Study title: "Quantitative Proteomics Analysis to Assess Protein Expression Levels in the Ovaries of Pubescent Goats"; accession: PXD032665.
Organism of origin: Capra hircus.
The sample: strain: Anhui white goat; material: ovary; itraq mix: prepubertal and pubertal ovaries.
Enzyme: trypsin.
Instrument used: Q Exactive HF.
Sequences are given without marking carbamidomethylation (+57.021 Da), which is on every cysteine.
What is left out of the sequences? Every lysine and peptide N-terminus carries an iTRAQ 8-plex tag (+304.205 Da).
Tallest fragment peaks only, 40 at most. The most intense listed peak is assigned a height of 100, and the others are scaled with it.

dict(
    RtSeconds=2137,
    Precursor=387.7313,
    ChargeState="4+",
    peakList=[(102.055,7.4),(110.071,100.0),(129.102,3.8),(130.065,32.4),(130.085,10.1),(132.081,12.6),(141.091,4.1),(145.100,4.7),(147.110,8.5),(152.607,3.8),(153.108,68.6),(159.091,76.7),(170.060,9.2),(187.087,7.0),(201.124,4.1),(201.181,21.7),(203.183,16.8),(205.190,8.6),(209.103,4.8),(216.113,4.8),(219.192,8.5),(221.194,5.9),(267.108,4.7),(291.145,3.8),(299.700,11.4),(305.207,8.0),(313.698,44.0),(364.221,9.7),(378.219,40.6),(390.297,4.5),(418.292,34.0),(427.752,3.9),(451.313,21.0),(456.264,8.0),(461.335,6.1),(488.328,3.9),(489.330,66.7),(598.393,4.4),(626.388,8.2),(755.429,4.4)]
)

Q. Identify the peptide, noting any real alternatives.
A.
1. LAHEVGWK | 99%

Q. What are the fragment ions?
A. 102.055 E immonium | 110.071 H immonium | 159.091 W immonium | 209.103 int AH | 267.108 int HE | 305.207 cleaved tag | 313.698 b3^2 | 378.219 b4^2 | 390.297 a1 | 418.292 b1 | 427.752 b5^2 | 451.313 y1 | 456.264 b6^2 | 461.335 a2 | 489.330 b2 | 598.393 a3 | 626.388 b3 | 755.429 b4

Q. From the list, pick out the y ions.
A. y1.